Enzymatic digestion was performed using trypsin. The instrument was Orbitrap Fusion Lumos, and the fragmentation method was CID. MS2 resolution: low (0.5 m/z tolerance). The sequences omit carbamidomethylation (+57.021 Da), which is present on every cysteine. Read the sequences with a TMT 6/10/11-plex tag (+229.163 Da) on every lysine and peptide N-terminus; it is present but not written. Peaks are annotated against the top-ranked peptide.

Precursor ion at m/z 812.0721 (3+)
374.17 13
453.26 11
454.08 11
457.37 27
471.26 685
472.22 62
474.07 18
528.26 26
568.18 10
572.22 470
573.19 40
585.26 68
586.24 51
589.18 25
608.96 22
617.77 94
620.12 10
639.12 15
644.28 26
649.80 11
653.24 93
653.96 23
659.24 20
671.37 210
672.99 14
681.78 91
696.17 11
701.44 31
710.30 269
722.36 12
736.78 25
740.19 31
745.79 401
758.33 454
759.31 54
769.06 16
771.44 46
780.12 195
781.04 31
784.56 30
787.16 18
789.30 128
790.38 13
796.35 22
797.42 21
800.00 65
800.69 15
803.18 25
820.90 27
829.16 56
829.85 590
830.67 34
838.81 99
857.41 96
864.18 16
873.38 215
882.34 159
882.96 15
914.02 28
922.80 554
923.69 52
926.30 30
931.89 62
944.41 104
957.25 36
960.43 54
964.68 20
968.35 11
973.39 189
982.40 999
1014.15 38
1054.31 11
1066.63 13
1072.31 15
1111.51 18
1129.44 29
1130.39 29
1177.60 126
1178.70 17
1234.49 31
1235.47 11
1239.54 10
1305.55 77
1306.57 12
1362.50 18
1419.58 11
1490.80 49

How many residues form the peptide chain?
Residues: 22.

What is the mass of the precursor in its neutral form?
Result 2433.194 Da; calc: (m/z − 1.00728) × 3.

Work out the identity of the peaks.
457.37 -> b2; 471.26 -> y4; 472.22 -> y4 isotope; 572.22 -> y5; 573.19 -> y5 isotope; 585.26 -> b3; 617.77 -> b9++; 653.24 -> y6-H2O or b10++; 671.37 -> y6; 681.78 -> b11++; 701.44 -> b12-H2O++; 710.30 -> b12++; 736.78 -> b13-H2O++; 745.79 -> b13++; 758.33 -> y7; 759.31 -> y7 isotope; 789.30 -> b14++; 829.85 -> b15-H2O++; 838.81 -> b15++; 857.41 -> y8; 873.38 -> b16-H2O++; 882.34 -> b16++; 922.80 -> b17-H2O++; 931.89 -> b17++; 944.41 -> y9; 957.25 -> b6; 973.39 -> b18-H2O++; 982.40 -> b18++; 1129.44 -> y12; 1177.60 -> b8; 1178.70 -> b8 isotope; 1234.49 -> b9; 1235.47 -> b9 isotope; 1305.55 -> b10; 1306.57 -> b10 isotope; 1419.58 -> b12

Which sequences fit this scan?
LNQPDCGYGAGGASVSVTPAQR
Probability: 0.99

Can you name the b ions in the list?
b2, b3, b6, b8, b9, b10, b11, b12, b13, b14, b15, b16, b17 and b18.